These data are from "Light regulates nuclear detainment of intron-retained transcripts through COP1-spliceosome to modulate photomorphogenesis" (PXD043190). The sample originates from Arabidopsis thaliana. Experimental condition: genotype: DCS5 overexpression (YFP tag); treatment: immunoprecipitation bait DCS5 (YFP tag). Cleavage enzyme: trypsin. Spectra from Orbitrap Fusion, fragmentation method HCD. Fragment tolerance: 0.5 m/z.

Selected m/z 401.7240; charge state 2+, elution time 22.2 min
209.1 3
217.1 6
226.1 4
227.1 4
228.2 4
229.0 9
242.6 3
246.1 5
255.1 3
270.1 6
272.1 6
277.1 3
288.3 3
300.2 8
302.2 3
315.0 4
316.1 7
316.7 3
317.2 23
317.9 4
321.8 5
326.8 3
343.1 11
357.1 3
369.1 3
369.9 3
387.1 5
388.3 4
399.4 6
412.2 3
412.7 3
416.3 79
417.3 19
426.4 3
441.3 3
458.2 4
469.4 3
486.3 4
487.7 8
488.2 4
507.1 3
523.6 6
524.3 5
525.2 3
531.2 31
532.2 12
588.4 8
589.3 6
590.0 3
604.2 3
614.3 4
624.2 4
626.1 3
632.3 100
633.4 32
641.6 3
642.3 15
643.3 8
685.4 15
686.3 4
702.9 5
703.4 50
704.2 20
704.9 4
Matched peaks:
- 246.1: y(2) +AR
- 317.2: y(3) +A
- 416.3: y(4) +V
- 531.2: y(5) +D
- 632.3: y(6) +T
- 703.4: y(7) +A
- 272.1: b(3) +VAT
- 387.1: b(4) +D
- 486.3: b(5) +V
- 229.0: y(2)-NH3
- 300.2: y(3)-NH3
- 614.3: y(6)-H2O
- 685.4: y(7)-H2O
- 343.1: y(7)-H2O²⁺
- 417.3: y(4) 13C
- 532.2: y(5) 13C
- 633.4: y(6) 13C
- 704.2: y(7) 13C
Top hit: VATDVAAR
Confidence: 0.99
PTMs: none
Molecular formula: C33H59N11O12
Calculated monoisotopic mass: 801.4345 Da
Neutral mass: 801.433 Da
Residues whose order the peaks leave open: A7-R8